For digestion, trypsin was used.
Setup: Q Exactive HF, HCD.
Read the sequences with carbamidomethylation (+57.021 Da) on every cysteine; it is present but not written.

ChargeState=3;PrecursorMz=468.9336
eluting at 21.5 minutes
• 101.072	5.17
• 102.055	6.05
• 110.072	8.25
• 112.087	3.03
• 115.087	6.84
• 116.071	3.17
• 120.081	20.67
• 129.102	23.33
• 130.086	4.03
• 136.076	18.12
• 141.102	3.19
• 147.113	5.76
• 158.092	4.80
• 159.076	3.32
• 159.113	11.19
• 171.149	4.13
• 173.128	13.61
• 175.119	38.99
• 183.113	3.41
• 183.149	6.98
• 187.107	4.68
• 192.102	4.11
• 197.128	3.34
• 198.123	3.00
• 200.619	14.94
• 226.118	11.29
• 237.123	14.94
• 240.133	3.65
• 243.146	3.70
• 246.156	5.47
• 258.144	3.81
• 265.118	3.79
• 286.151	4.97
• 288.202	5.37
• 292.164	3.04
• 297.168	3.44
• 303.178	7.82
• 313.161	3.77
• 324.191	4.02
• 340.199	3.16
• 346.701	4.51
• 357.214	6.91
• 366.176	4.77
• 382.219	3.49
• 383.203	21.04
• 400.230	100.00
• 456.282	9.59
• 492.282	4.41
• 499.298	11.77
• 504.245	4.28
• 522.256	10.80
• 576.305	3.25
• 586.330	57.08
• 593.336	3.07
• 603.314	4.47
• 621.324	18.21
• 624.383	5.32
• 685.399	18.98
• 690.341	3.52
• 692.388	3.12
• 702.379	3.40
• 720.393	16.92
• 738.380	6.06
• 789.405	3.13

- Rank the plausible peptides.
  TYKEVVVSVPQR - 99%

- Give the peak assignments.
  y3 (400.230), y5 (586.330), y1 (175.119), y3-17 (383.203), y6 (685.399), b5 (621.324), imm(Y) (136.076), b6 (720.393), y3^2+ (200.619), a2 (237.123), y4 (499.298), internal PQ (226.118), internal VS-28 (159.113), b4 (522.256), internal KEVV (456.282), y2 (303.178), internal KEV (357.214), imm(E) (102.055), imm(Q) (101.072), y2-17 (286.151), y1-17 (158.092), internal VS (187.107), b5-18 (603.314), b4-18 (504.245), internal KE (258.144), b2 (265.118), internal KE-18 (240.133), y3-18 (382.219), b6-18 (702.379), internal VP (197.128), internal YK (292.164), imm(R-17) (112.087), internal PQ-28 (198.123)

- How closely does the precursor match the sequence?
  Since the calculated m/z is 468.9330, the error works out to +1.2 ppm.

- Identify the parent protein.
  Nuclear pore membrane glycoprotein 210 (NUP210, Q8TEM1), residues 1545 to 1556.